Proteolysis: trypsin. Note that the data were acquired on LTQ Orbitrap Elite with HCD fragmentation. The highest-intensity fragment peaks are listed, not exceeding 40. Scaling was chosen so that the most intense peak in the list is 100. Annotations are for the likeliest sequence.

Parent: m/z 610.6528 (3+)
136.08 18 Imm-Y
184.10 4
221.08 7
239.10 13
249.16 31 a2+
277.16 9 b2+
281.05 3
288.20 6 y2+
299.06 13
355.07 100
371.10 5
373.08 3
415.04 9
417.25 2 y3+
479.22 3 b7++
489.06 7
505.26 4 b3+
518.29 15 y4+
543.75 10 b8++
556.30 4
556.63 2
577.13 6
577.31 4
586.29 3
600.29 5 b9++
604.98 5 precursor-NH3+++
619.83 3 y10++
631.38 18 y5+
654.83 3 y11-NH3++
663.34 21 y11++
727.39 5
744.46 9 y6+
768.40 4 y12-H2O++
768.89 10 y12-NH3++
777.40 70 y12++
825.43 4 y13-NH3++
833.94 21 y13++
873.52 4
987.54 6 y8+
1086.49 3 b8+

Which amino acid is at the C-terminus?
Arginine, written R.

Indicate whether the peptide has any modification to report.
Yes. Present: succinylation on K3.

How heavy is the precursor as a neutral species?
1828.937 Da. Working: subtract the proton mass 1.00728 from the m/z, then multiply by 3.

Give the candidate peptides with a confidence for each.
YLK(+100.02)SNHNELLTEIR (90%)

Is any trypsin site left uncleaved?
Missed sites: 0.